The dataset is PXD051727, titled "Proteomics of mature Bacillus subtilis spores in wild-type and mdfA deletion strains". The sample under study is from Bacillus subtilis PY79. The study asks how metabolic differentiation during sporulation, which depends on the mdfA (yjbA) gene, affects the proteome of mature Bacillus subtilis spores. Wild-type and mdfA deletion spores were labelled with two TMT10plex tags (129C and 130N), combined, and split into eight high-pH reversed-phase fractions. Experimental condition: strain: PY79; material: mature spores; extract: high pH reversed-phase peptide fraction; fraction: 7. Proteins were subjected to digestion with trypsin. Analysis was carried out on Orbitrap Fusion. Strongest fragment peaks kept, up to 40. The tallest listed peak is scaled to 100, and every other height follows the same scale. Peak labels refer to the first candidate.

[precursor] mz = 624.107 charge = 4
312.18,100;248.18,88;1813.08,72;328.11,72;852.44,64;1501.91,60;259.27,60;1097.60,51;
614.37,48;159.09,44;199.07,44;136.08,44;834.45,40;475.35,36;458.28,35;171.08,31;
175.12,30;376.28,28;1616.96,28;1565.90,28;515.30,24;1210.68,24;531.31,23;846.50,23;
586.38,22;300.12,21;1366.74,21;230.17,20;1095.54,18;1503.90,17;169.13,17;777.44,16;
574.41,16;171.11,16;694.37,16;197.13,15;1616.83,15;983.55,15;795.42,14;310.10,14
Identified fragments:
mz,ion
136.08,immonium Y
230.17,tag ion
376.28,y(1)
475.35,y(2)
574.41,y(3)
846.50,b(6)
983.55,b(7)
1097.60,b(8)
1210.68,b(9)
1366.74,b(11)-H2O
1616.83,b(13)-H2O
What it could be: {"[+229.1629]-DGFLLAHNISSYSLTAVVK[+229.1629]": "90%"}
Theoretical neutral mass: 2492.4045 Da
Explained intensity: 21%
Bonds covered: 7 of 18
Source protein: Enoyl-[acyl-carrier-protein] reductase [NADH] FabI (fabI, P54616)
Species: Bacillus subtilis
Stretches of unproven order: D1-A6, S10-A16